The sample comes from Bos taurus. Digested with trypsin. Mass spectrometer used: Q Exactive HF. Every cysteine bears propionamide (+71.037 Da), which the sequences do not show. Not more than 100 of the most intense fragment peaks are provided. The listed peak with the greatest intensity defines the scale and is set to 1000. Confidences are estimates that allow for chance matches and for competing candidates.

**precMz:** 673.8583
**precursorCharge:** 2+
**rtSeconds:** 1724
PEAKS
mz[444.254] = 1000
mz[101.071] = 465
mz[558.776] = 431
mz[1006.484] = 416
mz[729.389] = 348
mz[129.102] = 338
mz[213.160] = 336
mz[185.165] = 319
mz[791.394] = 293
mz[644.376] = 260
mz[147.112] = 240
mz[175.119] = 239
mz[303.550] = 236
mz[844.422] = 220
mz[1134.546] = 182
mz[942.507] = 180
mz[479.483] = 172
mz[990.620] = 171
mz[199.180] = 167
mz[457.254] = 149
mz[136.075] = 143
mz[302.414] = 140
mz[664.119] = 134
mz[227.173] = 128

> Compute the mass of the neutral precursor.
1345.702 Da, calculated as (m/z − 1.00728) × 2.

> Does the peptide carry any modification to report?
Yes. The peptide carries the following: oxidation on M6.

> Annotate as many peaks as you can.
444.254: y4; 101.071: imm Q; 558.776: y10-H2O(2+); 1006.484: y9; 213.160: b2; 185.165: a2; 791.394: y7; 644.376: y6; 175.119: y1; 1134.546: y10

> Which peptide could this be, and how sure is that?
VLQSQM(ox)SLPATR
Probability: 99%

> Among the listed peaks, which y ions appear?
y1, y4, y6, y7, y9 and y10.

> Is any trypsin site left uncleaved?
No missed cleavages.